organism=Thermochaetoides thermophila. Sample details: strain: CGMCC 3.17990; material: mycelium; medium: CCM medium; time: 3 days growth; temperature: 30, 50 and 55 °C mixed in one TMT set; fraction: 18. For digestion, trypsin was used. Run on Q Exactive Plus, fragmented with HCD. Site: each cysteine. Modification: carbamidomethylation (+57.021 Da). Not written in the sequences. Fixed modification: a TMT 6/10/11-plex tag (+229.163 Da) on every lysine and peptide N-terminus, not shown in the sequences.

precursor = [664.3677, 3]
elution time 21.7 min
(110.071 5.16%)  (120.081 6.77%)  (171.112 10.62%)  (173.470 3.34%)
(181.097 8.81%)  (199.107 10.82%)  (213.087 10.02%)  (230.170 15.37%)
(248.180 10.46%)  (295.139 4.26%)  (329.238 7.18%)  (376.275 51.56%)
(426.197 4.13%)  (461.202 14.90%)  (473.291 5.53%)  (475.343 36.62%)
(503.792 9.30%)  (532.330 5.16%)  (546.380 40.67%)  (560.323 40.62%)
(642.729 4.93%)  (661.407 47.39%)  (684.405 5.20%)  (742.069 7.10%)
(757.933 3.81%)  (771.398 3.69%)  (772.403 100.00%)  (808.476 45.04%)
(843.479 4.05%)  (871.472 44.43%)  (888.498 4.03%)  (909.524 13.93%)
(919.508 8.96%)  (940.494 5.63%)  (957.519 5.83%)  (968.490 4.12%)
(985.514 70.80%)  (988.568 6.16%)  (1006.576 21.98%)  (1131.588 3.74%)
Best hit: VSGSPDVNPTFDAVK
Reliability: 0.99
Chemical formula: C83[13C]8H145N19[15N]2O28; Precursor mass error: +1.8 ppm; Explained intensity: 90%; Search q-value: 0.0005; Protein: Heterokaryon incompatibility protein HET-C-like protein (CTHT_0006940, G0RYJ7); Position in protein: 369-383; Taxon: Chaetomium thermophilum; Neutral mass: 1990.081 Da; Order not shown by the fragments: S2-G3, P5-D6
Interpreted peaks: 120.081: imm(F); 171.112: int AV; 181.097: int PT-H2O; 199.107: int PT; 213.087: int PD; 230.170: tag ion; 329.238: b1+; 376.275: y1+; 426.197: int PDVN; 461.202: int PTFD; 473.291: b3+; 475.343: y2+; 503.792: y7++; 532.330: a4+; 546.380: y3+; 560.323: b4+; 661.407: y4+; 772.403: b6+; 808.476: y5+; 843.479: a7+; 871.472: b7+; 909.524: y6+; 957.519: a8+; 968.490: b8-NH3+; 985.514: b8+; 988.568: y7-H2O+; 1006.576: y7+